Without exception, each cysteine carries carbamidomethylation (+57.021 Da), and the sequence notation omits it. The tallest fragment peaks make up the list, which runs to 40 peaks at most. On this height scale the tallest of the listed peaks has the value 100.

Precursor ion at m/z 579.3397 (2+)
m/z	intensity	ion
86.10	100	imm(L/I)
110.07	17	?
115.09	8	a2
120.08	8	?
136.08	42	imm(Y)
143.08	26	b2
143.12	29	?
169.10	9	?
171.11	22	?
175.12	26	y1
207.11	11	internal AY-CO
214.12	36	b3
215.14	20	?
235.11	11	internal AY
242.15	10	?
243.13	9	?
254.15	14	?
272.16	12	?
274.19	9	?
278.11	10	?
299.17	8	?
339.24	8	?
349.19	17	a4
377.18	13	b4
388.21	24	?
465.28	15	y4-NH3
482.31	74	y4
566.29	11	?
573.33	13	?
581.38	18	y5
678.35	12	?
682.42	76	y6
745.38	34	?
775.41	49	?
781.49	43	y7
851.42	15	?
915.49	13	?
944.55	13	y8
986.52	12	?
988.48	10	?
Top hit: AAAYVTVPPLR (99%)
Modifications: none
Chemical formula: C54H88N14O14
Calculated mass: 1156.6604 Da
Explained intensity: 58%
Backbone bonds with an ion: 7 of 10
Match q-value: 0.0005
Peptide ends: one end was not made by the enzyme
Order not fixed by the main ion series: P8-L10

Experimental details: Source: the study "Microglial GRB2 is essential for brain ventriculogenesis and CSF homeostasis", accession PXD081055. Species: Mus musculus. Sample details: material: whole brain; genotype: wild type (Grb2 fl/fl control). Proteins were cut into peptides with trypsin. Note that the data were acquired on Q Exactive Plus with HCD fragmentation.